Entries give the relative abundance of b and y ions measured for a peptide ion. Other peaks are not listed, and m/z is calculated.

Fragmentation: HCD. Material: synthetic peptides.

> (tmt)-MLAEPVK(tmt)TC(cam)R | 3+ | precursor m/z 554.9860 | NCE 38
(175.119 0.270) y1
(335.150 0.040) y2
(361.211 0.280) b1
(397.231 0.030) y4^2
(436.197 0.070) y3
(474.295 0.210) b2
(495.292 1.000) y6^2
(545.332 0.340) b3
(559.813 0.050) y7^2
(595.332 0.170) y8^2
(614.380 0.270) b7^2
(651.874 0.280) y9^2
(664.904 0.060) b8^2
(674.374 0.590) b4
(744.920 0.180) b9^2
(793.455 0.040) y4
(870.496 0.040) b6
(989.576 0.140) y6
(1118.619 0.030) y7
(1189.656 0.030) y8
(1302.740 0.020) y9

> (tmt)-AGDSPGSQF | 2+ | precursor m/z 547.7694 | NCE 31
(166.086 0.110) y1
(294.145 0.040) y2
(301.207 0.020) b1
(473.256 0.400) b3
(535.251 0.100) y5
(560.288 1.000) b4
(657.341 0.010) b5
(714.362 0.510) b6
(801.394 0.320) b7
(929.453 0.110) b8

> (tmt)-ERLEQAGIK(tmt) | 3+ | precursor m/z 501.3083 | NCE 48
(258.161 0.270) b2^2
(314.703 0.020) b3^2
(359.213 0.200) b1
(376.276 1.000) y1
(379.224 0.240) b4^2
(443.253 0.180) b5^2
(478.772 0.060) b6^2
(489.360 0.150) y2
(507.283 0.250) b7^2
(515.314 0.070) b2
(546.381 0.360) y3
(563.825 0.040) b8^2
(617.418 0.170) y4
(628.398 0.020) b3
(745.477 0.030) y5
(757.441 0.140) b4
(885.499 0.030) b5
(956.536 0.030) b6
(1013.558 0.090) b7
(1143.705 0.020) y8

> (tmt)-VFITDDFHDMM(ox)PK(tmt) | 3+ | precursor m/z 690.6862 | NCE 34
(329.239 0.170) b1
(376.276 0.180) y1
(473.328 1.000) y2
(476.307 0.160) b2
(502.249 0.150) y6^2
(575.783 0.090) y7^2
(589.391 0.140) b3
(602.814 0.150) b8^2
(620.364 0.110) y3
(660.327 0.840) b9^2
(725.847 0.100) b10^2
(751.404 0.130) y4
(799.365 0.070) b11^2
(805.466 0.180) b5
(866.431 0.200) y5
(920.493 0.820) b6
(1067.561 0.390) b7

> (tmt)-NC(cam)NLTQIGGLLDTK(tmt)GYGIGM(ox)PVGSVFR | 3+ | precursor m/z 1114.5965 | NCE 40
(175.119 0.550) y1
(322.187 0.100) y2
(344.213 0.430) b1
(421.256 0.110) y3
(504.244 0.350) b2
(508.288 0.060) y4
(565.309 0.230) y5
(618.287 0.930) b3
(664.378 0.040) y6
(731.371 0.690) b4
(761.430 0.560) y7
(832.418 0.630) b5
(907.495 0.090) y15^2
(960.477 1.000) b6
(994.056 0.070) b14^2
(1022.567 0.100) b15^2
(1073.561 0.510) b7
(1078.571 0.080) y10
(1104.098 0.120) b16^2
(1130.583 0.200) b8
(1132.609 0.120) b17^2
(1187.604 0.290) b9
(1189.151 0.070) b18^2
(1191.656 0.050) y21^2
(1217.662 0.140) b19^2
(1300.688 0.140) b10
(1413.772 0.050) b11
(1528.799 0.180) b12

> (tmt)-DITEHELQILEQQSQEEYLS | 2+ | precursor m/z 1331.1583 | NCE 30
(219.134 0.010) y2
(345.197 0.130) b1
(382.197 0.010) y3
(458.281 0.070) b2
(511.240 0.010) y4
(559.329 0.070) b3
(640.282 0.020) y5
(688.371 0.180) b4
(711.396 0.100) b10^2
(768.341 0.040) y6
(775.917 0.150) b11^2
(825.430 0.160) b5
(839.946 0.180) b12^2
(855.373 0.030) y7
(903.975 0.300) b13^2
(947.491 0.150) b14^2
(954.473 0.270) b6
(983.432 0.050) y8
(1011.521 0.200) b15^2
(1067.557 0.350) b7
(1076.042 0.460) b16^2
(1111.490 0.050) y9
(1140.563 1.000) b17^2
(1195.616 0.410) b8
(1222.095 0.670) b18^2
(1240.533 0.020) y10
(1278.637 0.420) b19^2
(1308.700 0.430) b9
(1353.617 0.030) y11
(1421.784 0.290) b10
(1466.701 0.010) y12
(1550.826 0.200) b11
(1594.760 0.010) y13
(1678.885 0.090) b12
(1806.943 0.060) b13
(1893.976 0.020) b14

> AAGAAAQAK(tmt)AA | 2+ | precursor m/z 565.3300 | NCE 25
(200.103 0.340) b3
(271.140 0.620) b4
(342.177 0.540) b5
(413.214 0.430) b6
(485.288 0.760) b9^2
(518.350 0.660) y3
(520.806 0.790) b10^2
(589.387 1.000) y4
(717.446 0.730) y5
(788.483 0.970) y6
(859.520 0.450) y7

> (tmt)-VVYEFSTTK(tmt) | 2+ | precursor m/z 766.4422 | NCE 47
(329.239 1.000) b1
(376.276 0.180) y1
(428.307 0.410) b2
(477.323 0.100) y2
(578.371 0.050) y3
(591.370 0.120) b3
(665.403 0.050) y4
(720.413 0.110) b4
(812.472 0.020) y5
(867.481 0.020) b5

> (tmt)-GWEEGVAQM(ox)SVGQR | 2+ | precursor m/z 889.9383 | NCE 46
(175.119 0.760) y1
(287.192 0.820) b1
(303.178 0.070) y2
(360.199 0.160) y3
(459.267 0.370) y4
(473.271 0.350) b2
(546.299 0.240) y5
(602.314 0.550) b3
(731.356 0.440) b4
(788.378 1.000) b5
(887.446 0.450) b6
(958.483 0.280) b7
(1086.542 0.080) b8

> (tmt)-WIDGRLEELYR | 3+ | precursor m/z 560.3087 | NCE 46
(175.119 1.000) y1
(338.182 0.170) y2
(416.250 0.630) b1
(429.245 0.120) b5^2
(451.266 0.280) y3
(485.787 0.030) b6^2
(518.283 0.410) y8^2
(529.334 0.230) b2
(550.309 0.160) b7^2
(575.796 0.030) y9^2
(580.309 0.330) y4
(614.830 0.170) b8^2
(644.361 0.480) b3
(671.372 0.060) b9^2
(701.382 0.100) b4
(709.352 0.300) y5
(822.436 0.320) y6

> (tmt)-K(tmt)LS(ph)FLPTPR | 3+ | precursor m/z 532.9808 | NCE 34
(175.119 0.520) y1
(235.640 0.080) y4^2
(272.172 0.330) y2
(294.218 0.550) b1^2
(350.760 0.510) b2^2
(434.259 0.070) b3^2
(470.272 1.000) y4
(507.793 0.070) b4^2
(564.335 0.490) b5^2
(583.356 0.200) y5
(711.912 0.090) b8^2
(730.425 0.350) y6

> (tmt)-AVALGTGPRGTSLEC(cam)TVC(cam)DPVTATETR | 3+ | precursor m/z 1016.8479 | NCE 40
(175.119 0.220) y1
(276.167 0.220) y2
(301.207 0.290) b1
(400.276 0.200) b2
(405.209 0.020) y3
(471.313 0.200) b3
(506.257 0.030) y4
(526.824 0.030) b9^2
(577.294 0.040) y5
(584.397 0.090) b4
(641.418 0.070) b5
(649.375 0.030) b12^2
(678.342 0.060) y6
(705.917 0.040) b13^2
(742.466 0.080) b6
(770.438 0.080) b14^2
(777.410 0.020) y7
(799.488 0.070) b7
(850.454 0.060) b15^2
(874.463 1.000) y8
(900.977 0.070) b16^2
(989.490 0.030) y9
(1030.527 0.020) b18^2
(1088.040 0.130) b19^2
(1149.521 0.060) y10
(1248.589 0.050) y11
(1509.667 0.020) y13

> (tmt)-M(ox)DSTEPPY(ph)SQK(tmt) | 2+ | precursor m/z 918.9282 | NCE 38
(376.276 0.310) y1
(377.206 0.050) b1
(466.228 0.030) y5^2
(492.233 0.110) b2
(504.334 0.120) y2
(514.754 0.130) y6^2
(579.265 0.040) b3
(591.366 0.140) y3
(680.312 0.050) b4
(809.355 0.220) b5
(834.396 0.030) y4
(931.449 0.140) y5
(1028.502 1.000) y6
(1258.592 0.030) y8
(1345.624 0.070) y9
(1460.651 0.030) y10